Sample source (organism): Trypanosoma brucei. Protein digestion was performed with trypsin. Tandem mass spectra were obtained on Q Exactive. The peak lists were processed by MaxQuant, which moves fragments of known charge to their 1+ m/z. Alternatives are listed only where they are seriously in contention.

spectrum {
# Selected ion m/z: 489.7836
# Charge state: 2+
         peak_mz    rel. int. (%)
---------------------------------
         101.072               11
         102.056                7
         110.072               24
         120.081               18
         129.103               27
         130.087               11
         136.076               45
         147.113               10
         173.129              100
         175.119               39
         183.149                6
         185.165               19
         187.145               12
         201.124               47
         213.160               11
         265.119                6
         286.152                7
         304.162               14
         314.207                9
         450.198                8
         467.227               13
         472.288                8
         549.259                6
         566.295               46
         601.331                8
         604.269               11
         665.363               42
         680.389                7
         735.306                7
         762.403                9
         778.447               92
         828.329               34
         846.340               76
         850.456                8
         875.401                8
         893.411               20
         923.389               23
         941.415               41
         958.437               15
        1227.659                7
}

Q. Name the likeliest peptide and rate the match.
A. TVLVVYER - firm, 99%

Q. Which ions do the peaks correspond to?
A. 175.12 = y1, 304.16 = y2, 467.23 = y3, 566.30 = y4, 665.36 = y5, 778.45 = y6, 201.12 = b2, 314.21 = b3, 286.15 = y2-H2O, 450.20 = y3-NH3, 173.13 = a2, 185.17 = internal-VL-CO, 213.16 = internal-VL, 102.06 = Imm-E, 136.08 = Imm-Y

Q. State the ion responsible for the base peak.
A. mz=173.129; ion=a2; description=the first 2 residues (TV), charge 1+, minus CO

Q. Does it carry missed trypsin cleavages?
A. Count: 0.

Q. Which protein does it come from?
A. Dipeptidyl-peptidase 8-like serine peptidase (Tb10.6k15.3800, Q38AR6), residues 287 to 294.

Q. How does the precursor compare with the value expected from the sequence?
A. m/z (calc) = 489.7846; error = -2.0 ppm.